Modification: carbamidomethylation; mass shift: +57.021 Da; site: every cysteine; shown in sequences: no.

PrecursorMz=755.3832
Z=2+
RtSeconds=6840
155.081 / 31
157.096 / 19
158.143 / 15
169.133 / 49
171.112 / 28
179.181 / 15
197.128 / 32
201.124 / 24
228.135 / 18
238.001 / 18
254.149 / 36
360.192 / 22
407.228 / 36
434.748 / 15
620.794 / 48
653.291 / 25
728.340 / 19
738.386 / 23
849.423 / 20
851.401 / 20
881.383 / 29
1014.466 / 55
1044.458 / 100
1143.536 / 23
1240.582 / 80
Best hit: VGIPVYEVYEGER
Certainty: 99%
Modifications: none
Precursor mass error: +0.5 ppm
Cleavages seen: 5 of 12
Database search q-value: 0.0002
Peak identities:
ion	m/z
y5+	653.291
y8+	1044.458
y9+	1143.536
y10+	1240.582
y10++	620.794
b2+	157.096
internal-PV-CO	169.133
internal-GI	171.112
internal-PV	197.128
internal-PVY	360.192

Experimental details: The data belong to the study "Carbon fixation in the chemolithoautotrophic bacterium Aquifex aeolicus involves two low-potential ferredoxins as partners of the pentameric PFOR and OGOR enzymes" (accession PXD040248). Taxon: Aquifex aeolicus. The sample: strain: VF5; material: cells; medium: SME mineral medium with thiosulfate under H2/CO2; time: late exponential phase; extract: total protein extract (5% SDS), S-Trap digestion. enzyme=trypsin. The spectra come from Q Exactive, and fragmentation was by HCD.